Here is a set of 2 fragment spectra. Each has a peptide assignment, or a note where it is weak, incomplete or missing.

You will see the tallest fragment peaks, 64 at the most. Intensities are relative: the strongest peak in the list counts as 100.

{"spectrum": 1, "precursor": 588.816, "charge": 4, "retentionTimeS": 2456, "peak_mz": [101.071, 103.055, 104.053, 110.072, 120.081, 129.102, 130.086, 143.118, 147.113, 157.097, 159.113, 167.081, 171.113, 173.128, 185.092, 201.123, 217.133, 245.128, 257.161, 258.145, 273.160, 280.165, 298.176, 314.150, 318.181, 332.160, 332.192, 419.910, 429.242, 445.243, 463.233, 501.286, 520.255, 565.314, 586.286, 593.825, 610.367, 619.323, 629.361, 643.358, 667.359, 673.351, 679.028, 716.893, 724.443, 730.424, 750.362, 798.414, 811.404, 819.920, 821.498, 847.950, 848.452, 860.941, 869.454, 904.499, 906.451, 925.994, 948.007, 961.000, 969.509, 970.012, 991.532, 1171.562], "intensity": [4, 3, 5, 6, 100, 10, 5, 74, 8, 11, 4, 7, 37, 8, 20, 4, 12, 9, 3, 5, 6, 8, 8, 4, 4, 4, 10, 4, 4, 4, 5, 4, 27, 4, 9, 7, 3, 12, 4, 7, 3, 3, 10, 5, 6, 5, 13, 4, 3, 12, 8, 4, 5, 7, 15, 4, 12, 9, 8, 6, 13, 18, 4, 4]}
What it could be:
1. AVFPSIVGRPR[Deamidated]HQGVMVGMGQK - favoured
2. AVFPSIVGR[Deamidated]PRHQGVMVGMGQK - outside chance
Identified fragments for the leading candidate:
120.081,imm F
143.118,a2
171.113,b2
520.255,y5
185.092,PS internal
970.012,y18²⁺ M+1
869.454,y16²⁺
969.509,y18²⁺
750.362,y7
819.920,y15²⁺
619.323,y6
217.133,FP-CO internal
906.451,y9
157.097,VG internal
129.102,y1-H2O
332.192,y3
679.028,y19³⁺
245.128,FP internal
925.994,y17²⁺
586.286,y11²⁺
147.113,y1
280.165,PSI-H2O internal
298.176,PSI internal
173.128,SI-CO internal
860.941,y16-NH3²⁺
167.081,PS-H2O internal
961.000,y18-NH3²⁺
110.072,imm H
463.233,y4
258.145,y2-NH3
130.086,y1-NH3
104.053,imm M
1171.562,y11
101.071,imm Q
445.243,FPSI internal
314.150,FPS-H2O internal
318.181,b3
332.160,FPS internal
201.123,SI internal
811.404,y15-NH3²⁺
610.367,PSIVGR internal
257.161,y2-H2O

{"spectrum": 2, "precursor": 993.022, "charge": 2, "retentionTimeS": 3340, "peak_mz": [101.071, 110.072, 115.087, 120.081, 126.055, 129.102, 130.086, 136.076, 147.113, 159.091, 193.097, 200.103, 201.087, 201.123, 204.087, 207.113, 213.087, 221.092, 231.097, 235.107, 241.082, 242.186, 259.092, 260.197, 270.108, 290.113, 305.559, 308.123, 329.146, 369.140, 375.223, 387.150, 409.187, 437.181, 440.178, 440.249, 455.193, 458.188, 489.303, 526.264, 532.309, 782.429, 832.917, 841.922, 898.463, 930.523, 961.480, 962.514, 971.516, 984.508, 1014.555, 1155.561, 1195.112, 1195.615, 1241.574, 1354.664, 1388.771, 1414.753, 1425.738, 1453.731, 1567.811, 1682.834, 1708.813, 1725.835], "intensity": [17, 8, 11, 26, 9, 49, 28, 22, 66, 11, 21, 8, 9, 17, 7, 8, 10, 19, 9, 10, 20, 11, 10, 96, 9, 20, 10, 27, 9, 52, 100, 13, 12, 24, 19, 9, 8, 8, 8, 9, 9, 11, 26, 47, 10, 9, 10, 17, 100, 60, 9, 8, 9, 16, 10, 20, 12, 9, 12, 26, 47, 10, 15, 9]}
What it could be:
1. GYSFVTTAEREIVR[Deamidated]DIK - uncertain
Identified fragments:
375.223,y3
260.197,y2
147.113,y1
984.508,prec-NH3²⁺
129.102,y1-H2O
130.086,y1-NH3
308.123,b3
1453.731,b13
120.081,imm F
437.181,b4-H2O
136.076,imm Y
193.097,a2
290.113,b3-H2O
1354.664,b12
221.092,b2
201.123,VT internal
1708.813,b15-NH3
1425.738,a13
242.186,y2-H2O
1241.574,b11
235.107,SF internal
1725.835,b15
201.087,AE internal
1414.753,y12-NH3
532.309,y4
455.193,b4
207.113,SF-CO internal

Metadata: The sample was obtained from Mus musculus. Sample details: treatment: pulsed SILAC heavy lysine diet. Proteolysis: trypsin. Fragmentation technique: HCD.